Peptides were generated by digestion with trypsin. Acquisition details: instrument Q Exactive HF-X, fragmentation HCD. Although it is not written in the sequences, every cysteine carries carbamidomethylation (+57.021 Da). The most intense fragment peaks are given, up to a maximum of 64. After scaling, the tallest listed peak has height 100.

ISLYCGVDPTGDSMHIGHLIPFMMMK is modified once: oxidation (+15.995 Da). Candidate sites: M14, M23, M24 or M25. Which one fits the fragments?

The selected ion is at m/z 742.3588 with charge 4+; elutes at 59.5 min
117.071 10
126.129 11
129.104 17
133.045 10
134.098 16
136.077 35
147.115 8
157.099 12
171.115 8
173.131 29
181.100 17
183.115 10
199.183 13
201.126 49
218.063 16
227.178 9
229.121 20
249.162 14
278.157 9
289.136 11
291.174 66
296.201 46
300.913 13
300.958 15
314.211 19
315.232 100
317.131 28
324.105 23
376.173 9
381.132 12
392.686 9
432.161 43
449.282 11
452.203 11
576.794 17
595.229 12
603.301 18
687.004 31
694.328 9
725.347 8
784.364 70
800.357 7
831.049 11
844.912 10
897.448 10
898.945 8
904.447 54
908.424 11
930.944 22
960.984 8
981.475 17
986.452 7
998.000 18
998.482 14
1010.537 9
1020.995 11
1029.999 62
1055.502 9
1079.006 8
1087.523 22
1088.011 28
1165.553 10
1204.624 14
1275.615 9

The assignment to M14 agrees with y6 at 784.364, y7 at 897.448 and y10 at 1204.624, while the assignment to M23 does not. Localization to M14 is in line with y6 at 784.364, y7 at 897.448 and y10 at 1204.624; localization to M24 is not. A fit to y6 at 784.364, y7 at 897.448 and y10 at 1204.624 is obtained with M14 and not with M25. It sits on M14: ISLYCGVDPTGDSM[Oxidation]HIGHLIPFMMMK.

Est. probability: 99%
Annotated peaks: 129.104 is y1-H2O | 133.045 is immonium C(cam) | 136.077 is immonium Y | 147.115 is y1 | 157.099 is internal GV | 171.115 is internal IG | 173.131 is a2 | 183.115 is b2-H2O | 199.183 is internal LI-CO | 201.126 is b2 | 218.063 is internal CG | 227.178 is internal LI | 278.157 is y2 | 296.201 is b3-H2O | 314.211 is b3 | 317.131 is internal CGV | 324.105 is internal YC | 376.173 is internal PFM | 392.686 is y6++ | 432.161 is internal CGVD | 687.004 is y18+++ | 694.328 is b6 | 725.347 is y19+++ | 784.364 is y6 | 844.912 is y14++ | 897.448 is y7 | 898.945 is y16-CH4SO++ | 908.424 is b8 | 930.944 is y16++ | 981.475 is y17++ | 998.000 is y18-CH4SO++ | 1010.537 is y8 | 1020.995 is y18-H2O++ | 1029.999 is y18++ | 1079.006 is y19-NH3++ | 1087.523 is y19++ | 1165.553 is y21++ | 1204.624 is y10